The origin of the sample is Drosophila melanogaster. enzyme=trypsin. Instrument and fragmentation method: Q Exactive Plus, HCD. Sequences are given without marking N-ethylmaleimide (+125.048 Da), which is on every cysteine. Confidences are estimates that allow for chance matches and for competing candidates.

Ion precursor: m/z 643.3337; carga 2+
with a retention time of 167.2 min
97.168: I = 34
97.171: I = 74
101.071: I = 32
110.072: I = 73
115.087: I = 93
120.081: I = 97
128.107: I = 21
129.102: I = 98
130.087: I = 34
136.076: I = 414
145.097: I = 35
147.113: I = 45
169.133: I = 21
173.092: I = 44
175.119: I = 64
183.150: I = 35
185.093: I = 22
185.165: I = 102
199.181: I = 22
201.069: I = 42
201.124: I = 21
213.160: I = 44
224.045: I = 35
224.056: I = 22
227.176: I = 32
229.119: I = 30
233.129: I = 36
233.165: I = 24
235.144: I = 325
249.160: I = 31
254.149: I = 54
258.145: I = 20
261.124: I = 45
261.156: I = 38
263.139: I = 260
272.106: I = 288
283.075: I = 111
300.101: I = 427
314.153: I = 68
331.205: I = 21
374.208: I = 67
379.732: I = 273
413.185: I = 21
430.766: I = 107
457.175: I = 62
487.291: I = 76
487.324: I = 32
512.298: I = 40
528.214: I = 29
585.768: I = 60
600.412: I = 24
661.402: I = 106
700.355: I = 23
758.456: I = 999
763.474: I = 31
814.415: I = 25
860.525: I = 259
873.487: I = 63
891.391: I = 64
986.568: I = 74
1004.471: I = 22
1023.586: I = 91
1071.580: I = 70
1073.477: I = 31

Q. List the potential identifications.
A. ACLDPPLYLR
Confidence: 99%
Lower-ranked matches: none

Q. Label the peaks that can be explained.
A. y1 +R (175.119); y5 (661.402); y5++ (331.205); y6 +P (758.456); y6++ (379.732); y7 +D (873.487); y8 +L (986.568); b2 +AC (300.101); b3 +L (413.185); b4 +D (528.214); a2 (272.106); int LD-CO (201.124); int LD (229.119); int PLY (374.208); int CLD (457.175); int PLYL (487.291); immonium Y (136.076)
Probable co-eluting peptide: VYYPYLLINK, charge 2, m/z 643.36; its peaks: y1 (147.113); y2 (261.156); b2 (263.139); y4 (487.324); y5 (600.412); y6 (763.474); y7 (860.525); y8 (1023.586)